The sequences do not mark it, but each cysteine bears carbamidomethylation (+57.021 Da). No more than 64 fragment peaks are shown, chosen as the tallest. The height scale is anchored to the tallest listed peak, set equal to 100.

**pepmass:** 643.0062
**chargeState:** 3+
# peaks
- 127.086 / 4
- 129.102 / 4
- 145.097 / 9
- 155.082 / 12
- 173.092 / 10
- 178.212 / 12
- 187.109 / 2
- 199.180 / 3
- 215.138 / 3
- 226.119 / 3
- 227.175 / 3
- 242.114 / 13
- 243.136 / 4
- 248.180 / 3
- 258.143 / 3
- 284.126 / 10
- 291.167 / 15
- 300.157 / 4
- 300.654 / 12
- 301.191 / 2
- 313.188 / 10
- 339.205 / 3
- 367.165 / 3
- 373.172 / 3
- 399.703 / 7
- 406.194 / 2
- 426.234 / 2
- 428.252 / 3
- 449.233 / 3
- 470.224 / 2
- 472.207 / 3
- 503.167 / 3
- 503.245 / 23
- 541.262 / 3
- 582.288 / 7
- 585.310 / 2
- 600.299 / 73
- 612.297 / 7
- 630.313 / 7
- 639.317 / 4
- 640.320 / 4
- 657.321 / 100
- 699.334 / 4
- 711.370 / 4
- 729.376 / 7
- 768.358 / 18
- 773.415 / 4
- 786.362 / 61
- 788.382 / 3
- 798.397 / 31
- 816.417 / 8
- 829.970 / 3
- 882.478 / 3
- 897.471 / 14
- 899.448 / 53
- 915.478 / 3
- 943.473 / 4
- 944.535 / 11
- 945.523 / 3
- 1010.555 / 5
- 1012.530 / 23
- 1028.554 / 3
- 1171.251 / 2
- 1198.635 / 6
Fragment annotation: 291.167 is y3 +SGK; 406.194 is y4 +N[Deamidated]; 503.245 is y5 +P; 600.299 is y6 +P; 300.654 is y6^2; 657.321 is y7 +G; 786.362 is y8 +E; 899.448 is y9 +L; 1012.530 is y10 +L; 1198.635 is y12 +SV; 173.092 is b2 +AT; 373.172 is b4 +EA; 630.313 is b7 +SGL; 729.376 is b8 +V; 816.417 is b9 +S; 915.478 is b10 +V; 1028.554 is b11 +L; 129.102 is y1-18; 187.109 is y2-17; 582.288 is y6-18; 639.317 is y7-18; 768.358 is y8-18; 155.082 is b2-18; 284.126 is b3-18; 612.297 is b7-18; 711.370 is b8-18; 798.397 is b9-18; 897.471 is b10-18; 1010.555 is b11-18; 145.097 is a2; 199.180 is internal LL-28; 215.138 is internal LE-28; 227.175 is internal LL; 243.136 is internal LE; 258.143 is internal SGL; 300.157 is internal LEG
Best match: ATEASGLVSVLLEGPPN[Deamidated]SGK 99%
Modified residues: deamidation on N17 | Formula: C83H139N21O31 | Precursor mass error: +1.1 ppm | Intensity explained: 82% | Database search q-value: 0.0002

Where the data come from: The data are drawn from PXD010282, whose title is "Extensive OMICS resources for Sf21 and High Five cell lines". Organisms in this study: Spodoptera frugiperda and Trichoplusia ni. The sample: strain: High Five; material: cells; extract: tryptic peptides, high pH reversed-phase prefractionated; method: MaxQuant Andromeda peak list, HCD FTMS. The sample was digested using trypsin. Note that fragments of known charge are reported as if singly charged.